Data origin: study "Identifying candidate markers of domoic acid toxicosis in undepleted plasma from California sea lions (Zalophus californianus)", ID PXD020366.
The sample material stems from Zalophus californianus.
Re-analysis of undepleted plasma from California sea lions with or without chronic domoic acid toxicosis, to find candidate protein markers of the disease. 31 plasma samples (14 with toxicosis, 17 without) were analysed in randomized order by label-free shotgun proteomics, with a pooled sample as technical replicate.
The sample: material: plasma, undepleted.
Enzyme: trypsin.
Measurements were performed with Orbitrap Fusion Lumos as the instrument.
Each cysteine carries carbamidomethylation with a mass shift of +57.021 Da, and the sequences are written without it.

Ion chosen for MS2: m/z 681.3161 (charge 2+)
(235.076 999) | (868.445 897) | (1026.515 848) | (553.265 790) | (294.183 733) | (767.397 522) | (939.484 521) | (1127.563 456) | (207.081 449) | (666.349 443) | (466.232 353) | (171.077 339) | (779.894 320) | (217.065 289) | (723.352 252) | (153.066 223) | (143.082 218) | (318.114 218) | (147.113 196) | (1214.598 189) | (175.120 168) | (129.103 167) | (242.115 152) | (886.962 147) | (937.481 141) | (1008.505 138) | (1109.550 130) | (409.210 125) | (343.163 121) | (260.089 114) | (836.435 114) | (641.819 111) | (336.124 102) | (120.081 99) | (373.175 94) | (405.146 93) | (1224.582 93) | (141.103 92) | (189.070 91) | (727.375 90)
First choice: M[Oxidation]STSATTLSGDFK
Confidence in the match: 0.99
Modifications: oxidation on M1 | Molecular formula: C56H92N14O23S | Monoisotopic mass: 1360.6180 Da | Error: -0.3 ppm | Backbone bonds with an ion: 12 of 12 | Protein match: Fibrinogen alpha chain (FGA, A0A6J2DLB9) | Observed mass: 1360.618 Da | Order taken from the database: none
Interpreted peaks:
147.113  y1
294.183  y2
409.210  y3
466.232  y4
553.265  y5
666.349  y6
767.397  y7
868.445  y8
939.484  y9
1026.515  y10
1127.563  y11
1214.598  y12
235.076  b2
336.124  b3
129.103  y1-H2O
1008.505  y10-H2O
1109.550  y11-H2O
171.077  b2-CH4SO
217.065  b2-H2O
318.114  b3-H2O
405.146  b4-H2O
207.081  a2
260.089  internal-SGD
373.175  internal-LSGD
120.081  imm. F